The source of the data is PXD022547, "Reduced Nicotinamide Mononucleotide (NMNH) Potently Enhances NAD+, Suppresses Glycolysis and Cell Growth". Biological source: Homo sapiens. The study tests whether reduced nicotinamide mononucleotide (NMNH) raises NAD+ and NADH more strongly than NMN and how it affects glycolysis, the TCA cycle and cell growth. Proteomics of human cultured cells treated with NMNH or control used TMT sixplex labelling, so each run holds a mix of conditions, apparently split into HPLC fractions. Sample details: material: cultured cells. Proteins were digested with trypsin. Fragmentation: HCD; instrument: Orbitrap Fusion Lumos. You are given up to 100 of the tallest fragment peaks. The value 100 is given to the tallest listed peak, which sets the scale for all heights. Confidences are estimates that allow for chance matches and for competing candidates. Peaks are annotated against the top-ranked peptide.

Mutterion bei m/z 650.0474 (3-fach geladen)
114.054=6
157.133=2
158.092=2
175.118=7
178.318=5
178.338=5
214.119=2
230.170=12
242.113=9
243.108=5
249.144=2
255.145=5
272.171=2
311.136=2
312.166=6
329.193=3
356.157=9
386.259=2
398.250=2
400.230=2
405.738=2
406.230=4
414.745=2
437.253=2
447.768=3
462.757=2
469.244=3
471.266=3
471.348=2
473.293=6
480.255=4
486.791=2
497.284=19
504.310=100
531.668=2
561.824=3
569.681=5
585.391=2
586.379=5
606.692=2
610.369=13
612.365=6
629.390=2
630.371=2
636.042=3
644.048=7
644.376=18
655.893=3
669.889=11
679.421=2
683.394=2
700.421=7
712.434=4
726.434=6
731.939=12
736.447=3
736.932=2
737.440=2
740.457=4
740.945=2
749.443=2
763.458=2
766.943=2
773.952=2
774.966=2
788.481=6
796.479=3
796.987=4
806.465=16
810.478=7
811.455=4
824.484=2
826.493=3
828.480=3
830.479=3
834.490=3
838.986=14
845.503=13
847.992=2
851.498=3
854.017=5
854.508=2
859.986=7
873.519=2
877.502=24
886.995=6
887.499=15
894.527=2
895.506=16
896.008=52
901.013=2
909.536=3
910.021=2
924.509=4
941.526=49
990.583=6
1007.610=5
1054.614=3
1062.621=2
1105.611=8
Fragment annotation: y1 175.12, y2 272.17, y3 329.19, y4 400.23, y5 497.28, y5^2 249.14, y6 610.37, y9 894.53, y9^2 447.77, y10 1007.61, y10^2 504.31, y11^2 561.82, y12^2 740.46, y13^2 796.99, y13^3 531.67, y14^2 854.02, y14^3 569.68, y15^3 612.37, b1 114.05, b2 242.11, b3 356.16, b4 469.24, b5 826.49, b6 941.53, b6^2 471.27, b7 1054.61, b10^2 669.89, b11^2 726.43, b12^2 774.97, b13^2 810.48, b14^2 838.99, y1-17 158.09, y2-17 255.15, y3-17 312.17, y5-17 480.26, y7-17 749.44, y8-17 806.47, y9-17 877.50, y10-17 990.58, y11-17 1105.61, y12-17^2 731.94, y13-17^2 788.48, y14-17^2 845.50, y15-17^2 909.54, b6-17 924.51, b6-17^2 462.76, b14-17^2 830.48, a2 214.12, precursor-18^3 644.05, precursor-17^3 644.38, internal QN 243.11, internal LAGR 398.25, internal LK[TMT6plex] 471.35, internal K[TMT6plex]D 473.29, internal NLK[TMT6plex] 585.39, internal LK[TMT6plex]D 586.38, internal NLK[TMT6plex]D 700.42, cleaved tag 230.17
Peptide: [Acetyl]-AQNLK[TMT6plex]DLAGRLPAGPR [99%]
Elemental formula: C82[13C]4H147N26[15N]O24
Theoretical neutral mass: 1947.1217 Da
Precursor error: -0.7 ppm
Explained intensity: 72%
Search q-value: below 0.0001
Protein's organism: Homo sapiens
Precursor neutral mass: 1947.120 Da
Residues whose order the peaks leave open: A8-R10